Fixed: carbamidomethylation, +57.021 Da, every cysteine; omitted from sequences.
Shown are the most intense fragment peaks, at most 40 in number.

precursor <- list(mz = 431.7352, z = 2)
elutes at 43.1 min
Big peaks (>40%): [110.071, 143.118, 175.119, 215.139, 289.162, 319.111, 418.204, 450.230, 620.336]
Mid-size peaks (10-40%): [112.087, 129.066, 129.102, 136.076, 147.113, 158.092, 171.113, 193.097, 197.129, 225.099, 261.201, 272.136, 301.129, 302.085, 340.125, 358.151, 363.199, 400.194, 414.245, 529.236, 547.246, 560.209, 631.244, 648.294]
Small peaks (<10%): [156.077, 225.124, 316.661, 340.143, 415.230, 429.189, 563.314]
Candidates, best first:
1. EIGLSTSR, 0.99
Chemical formula: C35H63N11O14
Calculated monoisotopic mass: 861.4556 Da
Mass error: +0.3 ppm
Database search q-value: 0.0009
Taxon: Dehalobacter restrictus
Order not shown by the fragments: E1-I2, T6-S7
Fragment ions: 112.087 is R-NH3 immonium | 158.092 is y1-NH3 | 175.119 is y1 | 215.139 is a2 | 225.124 is b2-H2O | 363.199 is y3 | 450.230 is y4 | 563.314 is y5 | 620.336 is y6

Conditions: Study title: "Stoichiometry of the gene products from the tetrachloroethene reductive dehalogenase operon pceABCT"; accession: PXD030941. The material is from Dehalobacter restrictus. enzyme=trypsin. Instrument: Orbitrap Exploris 480 (fragmentation by HCD).